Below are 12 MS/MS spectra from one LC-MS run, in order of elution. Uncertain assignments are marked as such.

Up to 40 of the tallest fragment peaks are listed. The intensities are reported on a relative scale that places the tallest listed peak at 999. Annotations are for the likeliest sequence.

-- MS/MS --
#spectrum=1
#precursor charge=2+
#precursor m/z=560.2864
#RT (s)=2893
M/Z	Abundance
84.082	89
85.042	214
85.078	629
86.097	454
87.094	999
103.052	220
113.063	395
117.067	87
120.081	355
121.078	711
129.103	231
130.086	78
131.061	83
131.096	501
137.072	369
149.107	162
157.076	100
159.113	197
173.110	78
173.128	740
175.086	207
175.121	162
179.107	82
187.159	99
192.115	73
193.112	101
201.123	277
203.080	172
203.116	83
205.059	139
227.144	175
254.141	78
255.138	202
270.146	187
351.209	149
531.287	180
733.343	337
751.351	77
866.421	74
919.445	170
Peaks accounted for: 175.121 (y1) | 531.287 (y5) | 733.343 (y7) | 919.445 (y9) | 201.123 (b2) | 270.146 (b3-18) | 173.128 (a2) | 86.097 (imm(L/I))
Interpretation: SLSVSDADVAR
Estimated confidence: 90%
Modified residues: none; Protein: AGAP006099-PA (1276772, Q7Q609); Position in protein: 348-358; Neutral mass: 1118.558 Da

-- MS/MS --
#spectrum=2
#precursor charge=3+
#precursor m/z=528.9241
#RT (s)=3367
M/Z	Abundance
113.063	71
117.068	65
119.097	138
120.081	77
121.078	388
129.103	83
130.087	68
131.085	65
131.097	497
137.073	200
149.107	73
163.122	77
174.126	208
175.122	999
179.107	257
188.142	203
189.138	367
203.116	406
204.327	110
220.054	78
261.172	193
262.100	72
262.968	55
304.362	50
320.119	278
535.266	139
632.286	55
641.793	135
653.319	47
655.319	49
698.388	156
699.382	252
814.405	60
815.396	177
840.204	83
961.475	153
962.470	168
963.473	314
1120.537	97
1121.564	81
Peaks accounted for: no ion series assigned
Interpretation: no confident match
Neutral mass: 1583.750 Da

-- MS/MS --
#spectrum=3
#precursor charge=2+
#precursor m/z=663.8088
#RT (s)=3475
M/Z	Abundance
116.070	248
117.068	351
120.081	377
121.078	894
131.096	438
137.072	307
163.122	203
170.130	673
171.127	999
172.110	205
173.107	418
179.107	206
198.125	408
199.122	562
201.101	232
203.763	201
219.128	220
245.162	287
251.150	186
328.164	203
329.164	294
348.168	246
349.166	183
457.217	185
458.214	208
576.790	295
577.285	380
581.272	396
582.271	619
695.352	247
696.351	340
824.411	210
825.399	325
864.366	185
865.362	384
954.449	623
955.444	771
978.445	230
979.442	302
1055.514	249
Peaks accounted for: 696.351 (y5) | 825.399 (y6) | 954.449 (y7) | 1055.514 (y8) | 865.362 (b8)
Interpretation: AAETEEAYRMR
Estimated confidence: 70%
Next best: something else - 30%
Neutral mass: 1325.603 Da

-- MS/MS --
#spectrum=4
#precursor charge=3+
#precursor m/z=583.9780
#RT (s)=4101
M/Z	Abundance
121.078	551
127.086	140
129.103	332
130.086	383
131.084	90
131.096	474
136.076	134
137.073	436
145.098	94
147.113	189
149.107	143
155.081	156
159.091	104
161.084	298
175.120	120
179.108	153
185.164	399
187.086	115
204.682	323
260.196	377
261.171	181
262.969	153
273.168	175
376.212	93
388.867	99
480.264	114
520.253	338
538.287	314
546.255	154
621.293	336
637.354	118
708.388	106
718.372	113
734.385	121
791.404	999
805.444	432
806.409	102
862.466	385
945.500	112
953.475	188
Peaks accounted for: 147.113 (y1) | 260.196 (y2) | 538.287 (y4) | 637.354 (y5) | 708.388 (y6) | 805.444 (y7) | 862.466 (y8) | 480.264 (y9^2) | 520.253 (b4) | 621.293 (b5) | 734.385 (b6) | 791.404 (b7) | 129.103 (y1-18) | 130.086 (y1-17) | 179.108 (y3-18^2) | 127.086 (int(GP-28)) | 155.081 (int(GP)) | 546.255 (int(PAVYD)) | 136.076 (imm(Y))
Interpretation: TRFDTLGPGPAVYDLK
Estimated confidence: 99%
Modified residues: none; Protein: AGAP001620-PA (1281554, Q7PXV7); Position in protein: 42-57; Neutral mass: 1748.912 Da

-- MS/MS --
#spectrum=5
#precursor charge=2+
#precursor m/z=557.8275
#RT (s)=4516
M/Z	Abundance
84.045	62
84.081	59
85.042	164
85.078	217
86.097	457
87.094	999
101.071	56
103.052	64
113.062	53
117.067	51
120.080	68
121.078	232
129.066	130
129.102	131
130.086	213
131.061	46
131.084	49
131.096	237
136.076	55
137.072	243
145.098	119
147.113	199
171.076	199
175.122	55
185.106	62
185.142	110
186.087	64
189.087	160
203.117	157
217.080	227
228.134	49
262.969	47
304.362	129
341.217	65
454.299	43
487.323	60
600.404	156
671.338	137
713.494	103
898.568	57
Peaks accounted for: 147.113 (y1) | 487.323 (y4) | 600.404 (y5) | 713.494 (y6) | 898.568 (y8) | 217.080 (b2) | 129.102 (y1-18) | 130.086 (y1-17) | 189.087 (a2) | 341.217 (int(LLN)) | 454.299 (int(LLNL)) | 84.045 (imm(Q-17)) | 84.081 (imm(K-17)) | 86.097 (imm(L/I)) | 101.071 (imm(Q))
Interpretation: TDGQLLNLIK
Estimated confidence: 99%
Modified residues: none; Neutral mass: 1113.640 Da

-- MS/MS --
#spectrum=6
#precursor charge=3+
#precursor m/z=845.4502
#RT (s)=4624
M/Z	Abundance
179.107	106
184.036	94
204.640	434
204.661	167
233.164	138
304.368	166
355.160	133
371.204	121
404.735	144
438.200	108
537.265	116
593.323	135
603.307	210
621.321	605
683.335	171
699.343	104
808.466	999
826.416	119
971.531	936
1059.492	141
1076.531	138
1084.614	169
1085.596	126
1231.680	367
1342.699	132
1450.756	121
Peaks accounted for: 371.204 (y3) | 808.466 (y7) | 404.735 (y7^2) | 971.531 (y8) | 1084.614 (y9) | 1231.680 (y10) | 621.321 (b5) | 1076.531 (b10) | 1342.699 (y11-17) | 603.307 (b5-18) | 1059.492 (b10-17) | 355.160 (int(PAGE))
Interpretation: KYESIPAGETVQFIYPINLSHK
Estimated confidence: 90%
Modified residues: none; Protein: Transglutaminase (AGAP009099, D2K8K8); Position in protein: 701-722; Neutral mass: 2533.329 Da

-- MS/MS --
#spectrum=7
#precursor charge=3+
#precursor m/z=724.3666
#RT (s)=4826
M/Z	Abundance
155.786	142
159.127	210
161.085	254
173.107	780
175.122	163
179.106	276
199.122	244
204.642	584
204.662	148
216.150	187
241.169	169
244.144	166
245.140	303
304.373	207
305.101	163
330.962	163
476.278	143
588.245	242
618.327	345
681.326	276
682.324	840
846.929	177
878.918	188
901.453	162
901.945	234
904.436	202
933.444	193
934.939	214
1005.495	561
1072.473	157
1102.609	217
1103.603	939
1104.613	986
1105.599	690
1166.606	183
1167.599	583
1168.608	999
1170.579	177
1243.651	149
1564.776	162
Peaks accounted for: no ion series assigned
Interpretation: not identified
Neutral mass: 2170.078 Da

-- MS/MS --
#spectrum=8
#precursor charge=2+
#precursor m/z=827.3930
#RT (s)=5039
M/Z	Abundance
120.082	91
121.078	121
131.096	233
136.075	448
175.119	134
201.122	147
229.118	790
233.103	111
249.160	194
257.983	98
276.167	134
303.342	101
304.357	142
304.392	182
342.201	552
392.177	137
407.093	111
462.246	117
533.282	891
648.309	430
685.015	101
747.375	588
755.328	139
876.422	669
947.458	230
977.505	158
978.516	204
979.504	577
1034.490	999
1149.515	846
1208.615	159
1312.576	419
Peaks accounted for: 175.119 (y1) | 276.167 (y2) | 462.246 (y3) | 533.282 (y4) | 648.309 (y5) | 747.375 (y6) | 876.422 (y7) | 947.458 (y8) | 1034.490 (y9) | 1149.515 (y10) | 1312.576 (y11) | 229.118 (b2) | 342.201 (b3) | 201.122 (a2) | 136.075 (imm(Y))
Interpretation: LDLYDSAEVDAWTR
Estimated confidence: 99%
Modified residues: none; Neutral mass: 1652.771 Da

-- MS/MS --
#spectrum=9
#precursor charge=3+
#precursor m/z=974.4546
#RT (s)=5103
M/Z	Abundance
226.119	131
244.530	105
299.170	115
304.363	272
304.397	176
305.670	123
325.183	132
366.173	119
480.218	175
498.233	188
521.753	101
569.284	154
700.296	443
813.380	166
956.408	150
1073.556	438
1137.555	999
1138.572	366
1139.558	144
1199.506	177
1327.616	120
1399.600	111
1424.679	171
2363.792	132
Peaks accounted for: 498.233 (y4) | 700.296 (y6) | 813.380 (y7) | 1137.555 (y10) | 569.284 (y10^2) | 1424.679 (y13) | 366.173 (b3) | 480.218 (b4) | 956.408 (b8) | 1199.506 (b10) | 1073.556 (y10-64) | 226.119 (int(PQ)) | 299.170 (int(QAV)) | 325.183 (int(PQV))
Interpretation: DLHNPTYDGWQAVDATPQVLSDGM[Oxidation]FK
Estimated confidence: 90%
Modified residues: oxidation on M24; Protein: Transglutaminase (AGAP009099, D2K8K8); Position in protein: 392-417; Neutral mass: 2920.342 Da

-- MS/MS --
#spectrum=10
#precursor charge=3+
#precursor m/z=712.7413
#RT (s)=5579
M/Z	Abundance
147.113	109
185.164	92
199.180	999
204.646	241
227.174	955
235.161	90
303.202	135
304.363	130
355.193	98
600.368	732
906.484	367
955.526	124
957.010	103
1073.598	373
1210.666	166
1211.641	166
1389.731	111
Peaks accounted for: 147.113 (y1) | 303.202 (y3) | 600.368 (y6) | 1073.598 (y10) | 1210.666 (y11) | 955.526 (y18^2) | 227.174 (b2) | 199.180 (a2)
Interpretation: ILVTATDVLHSWTVPSLGVK
Estimated confidence: 90%
Modified residues: none; Neutral mass: 2135.202 Da

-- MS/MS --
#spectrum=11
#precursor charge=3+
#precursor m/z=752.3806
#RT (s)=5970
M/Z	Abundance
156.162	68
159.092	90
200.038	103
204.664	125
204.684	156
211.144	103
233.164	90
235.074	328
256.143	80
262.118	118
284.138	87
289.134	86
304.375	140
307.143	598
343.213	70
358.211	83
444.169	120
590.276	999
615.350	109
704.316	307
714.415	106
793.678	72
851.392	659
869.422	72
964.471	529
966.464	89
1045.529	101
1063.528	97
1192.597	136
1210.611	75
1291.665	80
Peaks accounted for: 307.143 (y2) | 590.276 (y4) | 704.316 (y5) | 851.392 (y6) | 964.471 (y7) | 1063.528 (y8) | 1210.611 (y9) | 235.074 (b2) | 1045.529 (b9) | 1192.597 (b10) | 1291.665 (b11) | 289.134 (y2-18) | 211.144 (int(PL)) | 256.143 (int(PW-28)) | 262.118 (int(FN)) | 284.138 (int(PW)) | 358.211 (int(PLF)) | 444.169 (int(PWC[Carbamidomethyl])) | 159.092 (imm(W))
Interpretation: SM[Oxidation]TEIKEPLFVLFNPWC[Carbamidomethyl]K
Estimated confidence: 90%
Modified residues: oxidation on M2 and carbamidomethylation on C17; Neutral mass: 2254.120 Da

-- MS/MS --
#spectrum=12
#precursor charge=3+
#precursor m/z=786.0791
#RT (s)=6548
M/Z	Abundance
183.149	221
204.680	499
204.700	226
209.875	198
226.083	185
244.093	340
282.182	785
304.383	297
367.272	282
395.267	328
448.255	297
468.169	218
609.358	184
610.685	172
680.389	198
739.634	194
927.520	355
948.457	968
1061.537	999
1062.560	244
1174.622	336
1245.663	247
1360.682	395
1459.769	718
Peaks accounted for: 448.255 (y4) | 948.457 (y8) | 1061.537 (y9) | 1174.622 (y10) | 1245.663 (y11) | 1360.682 (y12) | 1459.769 (y13) | 927.520 (y17^2) | 226.083 (int(NE-18)) | 244.093 (int(NE)) | 282.182 (int(APL)) | 395.267 (int(PLAL)) | 609.358 (int(PLALVD))
Interpretation: TSNEAPLALVDALLYAEHFGPK
Estimated confidence: 90%
Modified residues: none; Protein: Cytosol aminopeptidase (1281173, Q7PYI2); Position in protein: 376-397; Neutral mass: 2355.215 Da

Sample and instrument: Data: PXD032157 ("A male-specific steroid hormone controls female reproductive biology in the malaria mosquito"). Sample: Anopheles gambiae str. PEST. Experimental condition: material: female atrium (lower reproductive tract); treatment: mated to unlabelled male; time: 24 hours post-mating; extract: pellet (insoluble fraction). The digest was prepared with trypsin. The fragmentation method was HCD, and the measurements were made on Q Exactive HF.